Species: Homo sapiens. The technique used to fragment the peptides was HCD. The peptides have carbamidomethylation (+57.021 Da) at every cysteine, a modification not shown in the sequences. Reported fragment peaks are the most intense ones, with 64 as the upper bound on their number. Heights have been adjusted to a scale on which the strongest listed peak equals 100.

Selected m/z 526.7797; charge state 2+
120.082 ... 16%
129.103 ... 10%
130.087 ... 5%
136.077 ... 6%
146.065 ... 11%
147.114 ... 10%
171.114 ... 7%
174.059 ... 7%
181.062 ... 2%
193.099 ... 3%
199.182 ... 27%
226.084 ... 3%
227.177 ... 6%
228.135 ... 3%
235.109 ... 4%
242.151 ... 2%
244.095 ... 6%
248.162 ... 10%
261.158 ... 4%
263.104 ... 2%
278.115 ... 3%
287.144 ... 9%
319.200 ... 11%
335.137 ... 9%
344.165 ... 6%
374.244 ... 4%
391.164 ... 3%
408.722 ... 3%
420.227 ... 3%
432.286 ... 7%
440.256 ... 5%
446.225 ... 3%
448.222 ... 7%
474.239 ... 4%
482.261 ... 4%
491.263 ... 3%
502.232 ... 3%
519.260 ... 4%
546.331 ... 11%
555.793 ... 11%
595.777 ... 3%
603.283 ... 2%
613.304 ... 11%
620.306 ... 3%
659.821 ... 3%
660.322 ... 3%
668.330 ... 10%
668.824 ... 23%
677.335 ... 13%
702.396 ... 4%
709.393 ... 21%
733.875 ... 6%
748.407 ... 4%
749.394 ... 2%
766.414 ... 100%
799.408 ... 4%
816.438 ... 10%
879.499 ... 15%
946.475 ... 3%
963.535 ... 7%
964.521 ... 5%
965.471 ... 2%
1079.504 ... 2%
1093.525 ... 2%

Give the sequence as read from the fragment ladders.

Precursor m/z 526.7797 at 2+ works out to 1051.545 Da neutral mass.

y series (read from the C-terminus; start 19.018, water plus a proton):
y1 147.114: +128.096 = K
y2 248.162: +101.048 = T
y3 319.200: +71.038 = A
y4 432.286: +113.086 = L/I
y5 546.331: +114.045 = N
y6 709.393: +163.062 = Y
y7 766.414: +57.021 = G
y8 879.499: +113.085 = L/I
MH+ exceeds the last y ion by 173.05, corresponding to M with the terminal +42.01

b ions read from the N-terminal end; the starting point is a proton (1.007):
b1 174.059: +173.052 = M with the terminal +42.01
b2 287.144: +113.085 = L/I
b3 344.165: +57.021 = G

So the match is [Acetyl]-MIGYNLATK, and its mass works out to 1051.537 Da. Note that the steps do not separate L from I.

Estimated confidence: 0.99
Marked peaks:
mz,ion
766.414,y7
709.393,y6
879.499,y8
146.065,a1
546.331,y5
319.200,y3
129.103,y1-H2O
248.162,y2
147.114,y1
287.144,b2
335.137,GYN internal
432.286,y4
174.059,b1
448.222,IGYN internal
171.114,IG internal
136.077,imm Y
344.165,b3
130.087,y1-NH3
440.256,y8²⁺
748.407,y7-H2O
278.115,YN internal
228.135,NL internal
749.394,y7-NH3